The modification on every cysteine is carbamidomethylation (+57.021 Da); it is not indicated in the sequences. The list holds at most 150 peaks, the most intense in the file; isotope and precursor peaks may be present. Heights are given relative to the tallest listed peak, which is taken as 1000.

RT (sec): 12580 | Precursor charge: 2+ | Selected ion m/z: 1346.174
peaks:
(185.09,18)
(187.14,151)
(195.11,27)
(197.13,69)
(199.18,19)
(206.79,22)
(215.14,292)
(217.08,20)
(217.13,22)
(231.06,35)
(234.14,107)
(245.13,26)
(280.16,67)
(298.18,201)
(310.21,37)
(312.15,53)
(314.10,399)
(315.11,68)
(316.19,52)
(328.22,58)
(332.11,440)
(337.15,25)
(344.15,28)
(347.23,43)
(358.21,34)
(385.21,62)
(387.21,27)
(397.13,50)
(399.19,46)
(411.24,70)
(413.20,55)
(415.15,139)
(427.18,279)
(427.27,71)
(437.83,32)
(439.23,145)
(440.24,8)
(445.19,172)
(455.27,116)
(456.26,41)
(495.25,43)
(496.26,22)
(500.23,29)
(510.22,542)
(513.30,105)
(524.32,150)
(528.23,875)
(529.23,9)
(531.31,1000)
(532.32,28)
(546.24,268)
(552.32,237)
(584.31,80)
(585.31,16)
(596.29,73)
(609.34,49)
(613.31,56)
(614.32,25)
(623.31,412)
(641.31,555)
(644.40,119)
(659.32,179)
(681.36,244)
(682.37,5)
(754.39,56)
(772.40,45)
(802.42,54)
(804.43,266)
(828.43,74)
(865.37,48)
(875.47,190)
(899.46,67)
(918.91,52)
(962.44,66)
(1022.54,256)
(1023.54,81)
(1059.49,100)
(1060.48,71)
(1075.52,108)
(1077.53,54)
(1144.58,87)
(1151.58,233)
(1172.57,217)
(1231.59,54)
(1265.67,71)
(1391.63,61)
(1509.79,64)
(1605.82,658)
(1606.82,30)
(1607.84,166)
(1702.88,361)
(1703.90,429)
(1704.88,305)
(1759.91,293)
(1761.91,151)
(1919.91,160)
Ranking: {"DDTITLICGPPPFIEFACLPSLSK": 0.99}
Modifications: only the fixed ones
Formula: C122H191N27O37S2
Matched intensity: 66%
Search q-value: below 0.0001
Measured neutral mass: 2690.333 Da
Residues whose order the peaks leave open: P11-I14, P20-S21, S23-K24
Annotated peaks:
234.14,y2
347.23,y3
531.31,y5
644.40,y6
804.43,y7
875.47,y8
1022.54,y9
1151.58,y10
1605.82,y14
1702.88,y15
1759.91,y16
231.06,b2
332.11,b3
445.19,b4
546.24,b5
659.32,b6
772.40,b7
513.30,y5-H2O
314.10,b3-H2O
427.18,b4-H2O
528.23,b5-H2O
641.31,b6-H2O
754.39,b7-H2O
185.09,int. PS
187.14,int. TI-CO
195.11,int. PP
197.13,int. TI-H2O
215.14,int. TI
217.08,int. DT
217.13,int. PF-CO
245.13,int. PF
280.16,int. LPS-H2O
298.18,int. LPS
310.21,int. ITL-H2O
316.19,int. TIT
328.22,int. ITL
358.21,int. PFI
385.21,int. PSLS
387.21,int. LIC
439.23,int. PPPF
455.27,int. PPFI
552.32,int. PPPFI
584.31,int. PPFIE
681.36,int. PPPFIE
529.23,b5-H2O M+1
532.32,y5 M+1
585.31,int. PPFIE M+1
682.37,int. PPPFIE M+1
1023.54,y9 M+1
1606.82,y14 M+1

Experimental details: Material from Schistosoma mansoni was analysed. The sample: material: male posterior third (back end); time: adult, 45 days after mouse infection; sex: male. The proteins had been digested by trypsin.